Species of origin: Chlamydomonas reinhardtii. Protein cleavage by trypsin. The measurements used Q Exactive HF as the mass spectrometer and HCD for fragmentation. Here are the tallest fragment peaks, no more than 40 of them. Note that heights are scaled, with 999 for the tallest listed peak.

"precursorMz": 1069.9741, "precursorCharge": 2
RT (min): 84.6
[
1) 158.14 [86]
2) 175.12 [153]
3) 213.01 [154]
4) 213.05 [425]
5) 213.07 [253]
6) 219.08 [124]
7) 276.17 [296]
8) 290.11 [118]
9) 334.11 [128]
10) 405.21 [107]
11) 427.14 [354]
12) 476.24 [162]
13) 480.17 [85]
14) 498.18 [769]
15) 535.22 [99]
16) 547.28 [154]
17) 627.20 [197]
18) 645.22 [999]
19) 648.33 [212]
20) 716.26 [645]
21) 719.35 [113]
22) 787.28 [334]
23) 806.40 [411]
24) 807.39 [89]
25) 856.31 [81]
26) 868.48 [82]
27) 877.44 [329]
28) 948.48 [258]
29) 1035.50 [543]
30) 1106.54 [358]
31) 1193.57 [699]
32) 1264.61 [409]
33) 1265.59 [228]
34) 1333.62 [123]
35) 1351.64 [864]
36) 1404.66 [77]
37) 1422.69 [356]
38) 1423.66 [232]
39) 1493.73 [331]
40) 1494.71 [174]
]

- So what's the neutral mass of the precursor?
  Computed: 2137.934 Da. Method: (m/z − 1.00728) × 2.

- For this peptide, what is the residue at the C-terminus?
  Arginine, symbol R.

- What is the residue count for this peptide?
  23 residues.

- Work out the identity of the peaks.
  175.12: y1 +R | 276.17: y2 +T | 405.21: y3 +E | 476.24: y4 +A | 547.28: y5 +A | 648.33: y6 +T | 806.40: y8 +SA | 877.44: y9 +A | 948.48: y10 +A | 1035.50: y11 +S | 1106.54: y12 +A | 1193.57: y13 +S | 1264.61: y14 +A | 1351.64: y15 +S | 1422.69: y16 +A | 1493.73: y17 +A | 1333.62: y15-H2O | 1404.66: y16-H2O | 427.14: b4-NH3 | 498.18: b5-NH3

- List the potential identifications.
  QEADAMAASASASAASATAAETR
Probability correct: 0.90

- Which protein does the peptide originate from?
  Uncharacterized protein (CHLRE_07g336750v5, A0A2K3DKA0), residues 1053 to 1075.